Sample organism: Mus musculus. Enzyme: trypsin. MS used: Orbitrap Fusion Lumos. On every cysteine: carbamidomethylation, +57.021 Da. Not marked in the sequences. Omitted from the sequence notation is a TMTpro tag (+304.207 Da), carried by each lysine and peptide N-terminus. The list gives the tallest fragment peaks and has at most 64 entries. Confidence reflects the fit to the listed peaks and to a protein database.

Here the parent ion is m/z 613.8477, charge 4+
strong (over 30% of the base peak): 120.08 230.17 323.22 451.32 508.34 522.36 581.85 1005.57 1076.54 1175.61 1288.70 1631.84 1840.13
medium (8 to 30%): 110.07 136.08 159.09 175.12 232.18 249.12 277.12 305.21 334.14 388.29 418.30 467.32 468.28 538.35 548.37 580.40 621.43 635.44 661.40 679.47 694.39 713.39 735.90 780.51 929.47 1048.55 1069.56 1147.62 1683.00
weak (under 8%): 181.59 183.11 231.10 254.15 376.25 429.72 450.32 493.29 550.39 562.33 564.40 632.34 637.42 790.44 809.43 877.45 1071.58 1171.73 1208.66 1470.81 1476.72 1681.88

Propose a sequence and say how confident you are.
NSSHAGAFVIVTEEAIAK [99%]

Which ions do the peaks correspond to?
y1+ 451.32, b9+ 1175.61, b8+ 1076.54, b10+ 1288.70, y2+ 522.36, imm F 120.08, tag ion 305.21, b7+ 929.47, imm H 110.07, a8+ 1048.55, a9+ 1147.62, b12-H2O++ 735.90, y3+ 635.44, b11++ 694.39, b13++ 809.43, b12-H2O+ 1470.81, b6++ 429.72

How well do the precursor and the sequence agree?
m/z calculated: 613.8477. Resulting error: -0.1 ppm.

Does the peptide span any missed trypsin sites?
No.

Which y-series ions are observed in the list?
y1, y2 and y3.

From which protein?
Alanine--tRNA ligase, cytoplasmic (Aars1, Q8BGQ7), residues 730 to 747.